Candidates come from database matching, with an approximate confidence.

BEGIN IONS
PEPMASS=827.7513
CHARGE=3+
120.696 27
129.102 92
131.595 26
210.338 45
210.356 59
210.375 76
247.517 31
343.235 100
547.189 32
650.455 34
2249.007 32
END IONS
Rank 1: KPGESFFPTSTTDEATLTDIPVK (confidence 60%)
Neutral mass: 2480.232 Da
Annotated peaks: 343.235 y(3), 129.102 y(1)-H2O

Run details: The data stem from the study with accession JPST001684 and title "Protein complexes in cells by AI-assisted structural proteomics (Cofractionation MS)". The sample originates from Bacillus subtilis subsp. subtilis str. 168. Sample conditions: strain: 168. Digested with trypsin. Instrument for these spectra: Q Exactive.